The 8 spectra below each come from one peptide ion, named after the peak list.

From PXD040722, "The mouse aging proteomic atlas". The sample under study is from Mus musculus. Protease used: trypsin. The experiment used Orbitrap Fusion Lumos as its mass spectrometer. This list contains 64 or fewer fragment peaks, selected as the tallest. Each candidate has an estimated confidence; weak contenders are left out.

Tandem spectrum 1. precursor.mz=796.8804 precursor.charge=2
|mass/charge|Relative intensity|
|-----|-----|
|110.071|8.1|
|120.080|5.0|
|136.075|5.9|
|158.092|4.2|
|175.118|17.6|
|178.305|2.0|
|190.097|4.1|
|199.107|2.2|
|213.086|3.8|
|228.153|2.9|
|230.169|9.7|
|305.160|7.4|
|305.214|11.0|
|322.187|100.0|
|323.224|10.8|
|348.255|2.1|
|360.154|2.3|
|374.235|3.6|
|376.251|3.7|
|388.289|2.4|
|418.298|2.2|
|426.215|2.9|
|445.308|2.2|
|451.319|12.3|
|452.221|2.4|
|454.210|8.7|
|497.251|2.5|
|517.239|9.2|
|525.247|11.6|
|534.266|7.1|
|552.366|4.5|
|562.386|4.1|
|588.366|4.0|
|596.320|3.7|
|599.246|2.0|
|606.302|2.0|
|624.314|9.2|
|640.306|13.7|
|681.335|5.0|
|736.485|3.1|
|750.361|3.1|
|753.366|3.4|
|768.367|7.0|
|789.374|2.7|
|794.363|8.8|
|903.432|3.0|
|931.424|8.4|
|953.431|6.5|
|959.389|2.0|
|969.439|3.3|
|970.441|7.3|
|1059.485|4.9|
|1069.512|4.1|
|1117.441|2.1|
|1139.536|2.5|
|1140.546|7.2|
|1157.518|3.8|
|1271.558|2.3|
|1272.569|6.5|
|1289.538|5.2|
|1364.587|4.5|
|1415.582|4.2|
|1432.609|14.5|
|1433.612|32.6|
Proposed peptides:
- [+304.2071]-C[+45.9877]AVGSYQPDFR (confidence 90%)
Measured neutral mass: 1591.746 Da
Marked peaks:
F immonium	120.080
Y immonium	136.075
y1-NH3	158.092
y1	175.118
PD internal	213.086
y2-NH3	305.160
cleaved tag	305.214
y2	322.187
PDF internal	360.154
a1	426.215
b1	454.210
a2	497.251
y4-NH3	517.239
b2	525.247
y4	534.266
a3	596.320
b3-H2O	606.302
b3	624.314
b4	681.335
b5-H2O	750.361
b5	768.367
a6	903.432
b6	931.424
y8	969.439
b7	1059.485
y10	1139.536
b9	1271.558

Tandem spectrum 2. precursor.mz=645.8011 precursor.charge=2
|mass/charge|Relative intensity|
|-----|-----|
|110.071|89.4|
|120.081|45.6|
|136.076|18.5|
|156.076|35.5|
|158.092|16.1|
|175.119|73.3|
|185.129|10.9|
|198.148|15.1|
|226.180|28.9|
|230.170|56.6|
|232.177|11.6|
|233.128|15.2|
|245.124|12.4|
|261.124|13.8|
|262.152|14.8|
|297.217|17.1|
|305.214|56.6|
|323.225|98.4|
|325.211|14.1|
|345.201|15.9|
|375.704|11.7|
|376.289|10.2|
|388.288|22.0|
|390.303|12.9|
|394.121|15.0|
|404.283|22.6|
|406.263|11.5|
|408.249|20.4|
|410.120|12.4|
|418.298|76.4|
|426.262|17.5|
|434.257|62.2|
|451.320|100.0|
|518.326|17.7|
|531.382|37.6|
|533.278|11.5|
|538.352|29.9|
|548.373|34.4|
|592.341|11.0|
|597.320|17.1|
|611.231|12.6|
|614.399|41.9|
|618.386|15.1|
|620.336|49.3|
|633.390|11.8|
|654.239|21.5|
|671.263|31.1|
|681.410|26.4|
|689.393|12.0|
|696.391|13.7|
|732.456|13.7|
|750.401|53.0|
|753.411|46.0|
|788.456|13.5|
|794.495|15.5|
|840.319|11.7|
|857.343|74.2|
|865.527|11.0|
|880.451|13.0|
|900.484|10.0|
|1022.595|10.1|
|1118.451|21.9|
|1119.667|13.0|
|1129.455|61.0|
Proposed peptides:
- [+304.2071]-EWPYC[+45.9877]SR (confidence 90%)
Measured neutral mass: 1289.588 Da
Marked peaks:
Y immonium	136.076
y1-NH3	158.092
y1	175.119
y2-NH3	245.124
y2	262.152
cleaved tag	305.214
y3-NH3	394.121
a1	406.263
PYC[+45.9877] internal	410.120
b1	434.257
a2	592.341
b2	620.336
y5-NH3	654.239
y5	671.263
a3	689.393
y6-NH3	840.319
y6	857.343
b4	880.451

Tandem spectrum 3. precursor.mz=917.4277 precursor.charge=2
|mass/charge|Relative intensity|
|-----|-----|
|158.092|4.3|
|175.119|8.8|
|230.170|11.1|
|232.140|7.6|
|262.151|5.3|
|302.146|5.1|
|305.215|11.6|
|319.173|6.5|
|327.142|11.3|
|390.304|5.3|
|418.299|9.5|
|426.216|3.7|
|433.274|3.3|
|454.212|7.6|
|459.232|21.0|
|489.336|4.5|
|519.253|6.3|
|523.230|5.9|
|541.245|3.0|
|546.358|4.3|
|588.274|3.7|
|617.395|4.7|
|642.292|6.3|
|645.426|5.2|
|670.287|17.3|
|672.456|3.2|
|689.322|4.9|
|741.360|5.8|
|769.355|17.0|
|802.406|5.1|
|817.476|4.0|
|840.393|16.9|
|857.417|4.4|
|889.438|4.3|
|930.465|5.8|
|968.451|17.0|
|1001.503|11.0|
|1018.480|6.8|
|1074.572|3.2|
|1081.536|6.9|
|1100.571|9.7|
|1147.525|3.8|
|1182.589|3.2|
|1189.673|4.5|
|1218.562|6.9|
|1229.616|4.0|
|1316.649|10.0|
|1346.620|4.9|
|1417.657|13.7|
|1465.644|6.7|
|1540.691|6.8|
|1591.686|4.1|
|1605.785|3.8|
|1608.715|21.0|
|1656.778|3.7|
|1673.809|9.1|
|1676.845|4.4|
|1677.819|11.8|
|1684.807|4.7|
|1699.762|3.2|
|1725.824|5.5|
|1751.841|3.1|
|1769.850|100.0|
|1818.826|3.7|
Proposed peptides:
- [+304.2071]-C[+45.9877]SEVAQLTEGM[+15.9949]SGR (confidence 90%)
Measured neutral mass: 1832.841 Da
Marked peaks:
y1-NH3	158.092
y1	175.119
y2	232.140
y3-NH3	302.146
cleaved tag	305.215
y3	319.173
a1	426.216
b1	454.212
y5-CH4SO	459.232
y5	523.230
b2	541.245
y6-CH4SO	588.274
a3	642.292
b3	670.287
y7-CH4SO	689.322
a4	741.360
b4	769.355
y8-CH4SO	802.406
b5	840.393
y9-CH4SO	930.465
b6	968.451
y10-CH4SO	1001.503
b7	1081.536
y11-CH4SO	1100.571
b8	1182.589
y12-CH4SO	1229.616
y13-CH4SO	1316.649

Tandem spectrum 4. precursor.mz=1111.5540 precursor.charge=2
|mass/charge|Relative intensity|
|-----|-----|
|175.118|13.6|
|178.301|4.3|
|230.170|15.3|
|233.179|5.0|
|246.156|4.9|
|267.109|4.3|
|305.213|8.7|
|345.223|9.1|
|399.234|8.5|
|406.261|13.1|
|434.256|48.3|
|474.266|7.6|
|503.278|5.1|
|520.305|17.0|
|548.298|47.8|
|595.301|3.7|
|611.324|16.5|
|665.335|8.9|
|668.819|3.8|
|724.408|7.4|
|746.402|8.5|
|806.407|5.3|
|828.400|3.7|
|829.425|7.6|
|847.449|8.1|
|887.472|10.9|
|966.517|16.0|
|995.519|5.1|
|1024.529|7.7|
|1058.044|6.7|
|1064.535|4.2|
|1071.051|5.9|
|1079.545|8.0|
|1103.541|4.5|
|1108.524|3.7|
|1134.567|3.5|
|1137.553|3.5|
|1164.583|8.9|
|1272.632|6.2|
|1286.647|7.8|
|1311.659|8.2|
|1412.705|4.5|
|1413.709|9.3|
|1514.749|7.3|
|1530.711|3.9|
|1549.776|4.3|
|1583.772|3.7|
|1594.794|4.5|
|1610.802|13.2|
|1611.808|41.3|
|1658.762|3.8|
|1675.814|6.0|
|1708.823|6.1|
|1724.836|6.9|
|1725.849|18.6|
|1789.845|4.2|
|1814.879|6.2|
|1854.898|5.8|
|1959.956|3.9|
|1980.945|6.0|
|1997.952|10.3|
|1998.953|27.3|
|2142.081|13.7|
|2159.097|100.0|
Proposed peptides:
- [TMTpro]-ENPTTFM[Oxidation]GHYLHEVAR (confidence 99%)
PTMs: a TMTpro tag on the N-terminus and oxidation on M7
Chemical formula: C92[13C]7H149N25[15N]2O29S
Monoisotopic mass: 2221.0911 Da
Bond coverage: 12 of 15
Measured neutral mass: 2221.093 Da
Order taken from the database: P3-T4, F6-G8
Marked peaks:
y1	175.118
y2	246.156
cleaved tag	305.213
y3	345.223
a1	406.261
b1	434.256
y4	474.266
a2	520.305
b2	548.298
y5	611.324
y6	724.408
b4	746.402
b5	847.449
y7	887.472
y8	1024.529
y9-NH3	1064.535
p-CH4SO++	1079.545
b8-CH4SO	1134.567
y10-CH4SO	1164.583
y11-CH4SO	1311.659
y12-CH4SO	1412.705
y14-CH4SO	1610.802
y15-CH4SO	1724.836

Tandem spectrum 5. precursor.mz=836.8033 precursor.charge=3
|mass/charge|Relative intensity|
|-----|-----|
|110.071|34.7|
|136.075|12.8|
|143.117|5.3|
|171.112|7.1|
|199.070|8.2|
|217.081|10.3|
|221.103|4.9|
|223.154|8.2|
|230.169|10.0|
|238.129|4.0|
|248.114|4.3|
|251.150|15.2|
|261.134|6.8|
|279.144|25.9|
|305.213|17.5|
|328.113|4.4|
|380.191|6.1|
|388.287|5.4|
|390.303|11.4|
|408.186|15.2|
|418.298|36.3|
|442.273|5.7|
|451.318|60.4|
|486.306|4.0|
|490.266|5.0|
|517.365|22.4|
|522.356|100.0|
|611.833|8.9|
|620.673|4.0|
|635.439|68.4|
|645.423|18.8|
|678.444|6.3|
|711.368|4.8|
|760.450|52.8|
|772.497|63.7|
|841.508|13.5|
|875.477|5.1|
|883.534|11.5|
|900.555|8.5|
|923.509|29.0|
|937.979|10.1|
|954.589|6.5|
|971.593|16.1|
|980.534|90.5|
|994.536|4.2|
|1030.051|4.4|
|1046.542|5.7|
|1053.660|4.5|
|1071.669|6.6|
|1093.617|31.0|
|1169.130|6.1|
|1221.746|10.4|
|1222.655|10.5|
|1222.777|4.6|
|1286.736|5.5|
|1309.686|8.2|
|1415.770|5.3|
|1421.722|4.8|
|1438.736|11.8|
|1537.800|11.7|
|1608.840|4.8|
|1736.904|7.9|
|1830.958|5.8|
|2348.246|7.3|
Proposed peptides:
- [TMTpro]-LVQDYGLESEVAQHLAK[TMTpro] (confidence 99%)
PTMs: a TMTpro tag on the N-terminus and a TMTpro tag on K17
Chemical formula: C100[13C]14H184N24[15N]4O34
Monoisotopic mass: 2507.3881 Da
Bond coverage: 16 of 16
Measured neutral mass: 2507.388 Da
Order taken from the database: none
Marked peaks:
H immonium	110.071
Y immonium	136.075
GL-CO internal	143.117
GL internal	171.112
ES-H2O internal	199.070
ES internal	217.081
HL-CO internal	223.154
HL internal	251.150
cleaved tag	305.213
a1	390.303
b1	418.298
y1	451.318
b2	517.365
y2	522.356
y3	635.439
b3	645.423
b4	760.450
y4	772.497
y5-NH3	883.534
y5	900.555
b5	923.509
y6	971.593
b6	980.534
b7	1093.617
b8	1222.655
y9	1286.736
b9	1309.686
y10	1415.770
b10	1438.736
b11	1537.800
b12	1608.840
b13	1736.904

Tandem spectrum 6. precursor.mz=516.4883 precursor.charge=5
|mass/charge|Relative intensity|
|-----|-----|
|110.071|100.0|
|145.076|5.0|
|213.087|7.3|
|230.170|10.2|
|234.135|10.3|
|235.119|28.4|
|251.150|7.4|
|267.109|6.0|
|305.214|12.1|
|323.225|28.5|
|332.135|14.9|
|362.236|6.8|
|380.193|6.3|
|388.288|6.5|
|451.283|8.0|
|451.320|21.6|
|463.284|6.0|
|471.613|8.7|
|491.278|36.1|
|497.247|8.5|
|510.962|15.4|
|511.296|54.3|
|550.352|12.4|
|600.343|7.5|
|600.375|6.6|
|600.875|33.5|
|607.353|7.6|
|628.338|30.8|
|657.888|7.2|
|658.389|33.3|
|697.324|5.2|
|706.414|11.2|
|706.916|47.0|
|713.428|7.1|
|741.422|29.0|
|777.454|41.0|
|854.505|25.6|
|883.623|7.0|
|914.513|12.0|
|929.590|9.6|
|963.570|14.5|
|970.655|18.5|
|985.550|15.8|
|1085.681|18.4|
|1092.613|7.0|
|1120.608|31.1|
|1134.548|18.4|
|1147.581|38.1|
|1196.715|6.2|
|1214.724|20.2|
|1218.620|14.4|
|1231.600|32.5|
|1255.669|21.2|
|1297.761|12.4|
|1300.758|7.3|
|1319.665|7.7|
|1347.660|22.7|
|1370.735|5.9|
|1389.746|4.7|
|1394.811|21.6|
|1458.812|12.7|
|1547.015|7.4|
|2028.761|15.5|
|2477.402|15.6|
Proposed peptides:
- [TMTpro]-GEHLLHEPM[Oxidation]EDSK[TMTpro]K[TMTpro] (confidence 99%)
PTMs: a TMTpro tag on the N-terminus, oxidation on M9, a TMTpro tag on K13 and a TMTpro tag on K14
Chemical formula: C94[13C]21H187N23[15N]6O34S
Monoisotopic mass: 2577.4043 Da
Bond coverage: 11 of 13
Measured neutral mass: 2577.405 Da
Order taken from the database: H6-E7, P8-M9
Marked peaks:
H immonium	110.071
cleaved tag	305.214
b1	362.236
EHL internal	380.193
y1	451.320
a2	463.284
b2	491.278
a3	600.343
b3	628.338
a4	713.428
b4	741.422
b5	854.505
y2	883.623
y3	970.655
y4	1085.681
a7	1092.613
b7	1120.608
y5-H2O	1196.715
y5	1214.724
y6-CH4SO	1297.761
y7-CH4SO	1394.811
y7	1458.812

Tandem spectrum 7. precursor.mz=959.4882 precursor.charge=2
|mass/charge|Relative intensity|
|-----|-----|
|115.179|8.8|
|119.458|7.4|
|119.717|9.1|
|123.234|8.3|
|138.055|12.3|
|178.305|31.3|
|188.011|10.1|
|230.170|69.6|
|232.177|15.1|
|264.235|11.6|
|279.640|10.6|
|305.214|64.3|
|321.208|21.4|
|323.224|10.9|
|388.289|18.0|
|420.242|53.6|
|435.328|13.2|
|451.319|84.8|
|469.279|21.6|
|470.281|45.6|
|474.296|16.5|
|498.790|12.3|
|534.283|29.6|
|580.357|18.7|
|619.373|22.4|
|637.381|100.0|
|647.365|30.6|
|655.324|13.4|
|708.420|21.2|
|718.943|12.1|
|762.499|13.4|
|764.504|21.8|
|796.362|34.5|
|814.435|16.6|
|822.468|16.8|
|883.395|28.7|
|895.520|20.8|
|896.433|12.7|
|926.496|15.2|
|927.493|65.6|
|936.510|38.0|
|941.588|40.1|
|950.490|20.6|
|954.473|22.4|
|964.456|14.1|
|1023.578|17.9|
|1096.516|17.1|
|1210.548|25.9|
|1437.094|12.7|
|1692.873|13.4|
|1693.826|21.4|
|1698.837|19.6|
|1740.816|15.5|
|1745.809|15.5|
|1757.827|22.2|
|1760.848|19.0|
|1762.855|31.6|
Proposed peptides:
- [+304.2071]-DNLC[+45.9877]SVNNAGEK[+304.2071] (confidence 90%)
Measured neutral mass: 1916.962 Da
Marked peaks:
cleaved tag	305.214
b1	420.242
y1	451.319
b2	534.283
y2	580.357
a3	619.373
y3	637.381
b3	647.365
y4	708.420
b4	796.362
y5	822.468
b5	883.395
y6	936.510
p-H2O++	950.490
b6-H2O	964.456
b7	1096.516
b8	1210.548

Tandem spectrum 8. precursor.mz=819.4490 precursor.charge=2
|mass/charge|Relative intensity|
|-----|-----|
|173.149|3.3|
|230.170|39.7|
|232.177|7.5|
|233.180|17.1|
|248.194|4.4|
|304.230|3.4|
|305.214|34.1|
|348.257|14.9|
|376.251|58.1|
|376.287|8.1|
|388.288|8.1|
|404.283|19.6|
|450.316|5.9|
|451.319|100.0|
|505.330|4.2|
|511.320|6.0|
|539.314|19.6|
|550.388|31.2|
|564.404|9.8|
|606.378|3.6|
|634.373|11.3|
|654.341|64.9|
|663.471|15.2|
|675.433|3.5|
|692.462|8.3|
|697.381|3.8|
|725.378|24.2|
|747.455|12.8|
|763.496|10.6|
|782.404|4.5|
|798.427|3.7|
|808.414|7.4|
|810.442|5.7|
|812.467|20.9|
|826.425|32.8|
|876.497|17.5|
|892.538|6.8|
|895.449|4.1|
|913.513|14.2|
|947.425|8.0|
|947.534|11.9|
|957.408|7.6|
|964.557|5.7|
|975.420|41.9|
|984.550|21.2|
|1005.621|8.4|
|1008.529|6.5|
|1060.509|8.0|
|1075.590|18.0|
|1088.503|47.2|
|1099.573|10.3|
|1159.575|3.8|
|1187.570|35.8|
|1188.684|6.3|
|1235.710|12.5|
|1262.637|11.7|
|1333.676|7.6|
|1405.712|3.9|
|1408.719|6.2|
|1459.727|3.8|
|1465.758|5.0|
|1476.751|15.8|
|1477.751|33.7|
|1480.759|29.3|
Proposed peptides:
- [+304.2071]-AYDATC[+45.9877]LVK[+304.2071] (confidence 90%)
Measured neutral mass: 1636.883 Da
Marked peaks:
cleaved tag	305.214
a1	348.257
b1	376.251
y1	451.319
a2	511.320
b2	539.314
y2	550.388
b3	654.341
y3	663.471
a4	697.381
b4	725.378
a5	798.427
b5-H2O	808.414
p-H2O++	810.442
y4	812.467
b5	826.425
y5	913.513
a6	947.425
b6-H2O	957.408
b6	975.420
y6	984.550
a7	1060.509
b7	1088.503
y7	1099.573
a8	1159.575
b8	1187.570
y8	1262.637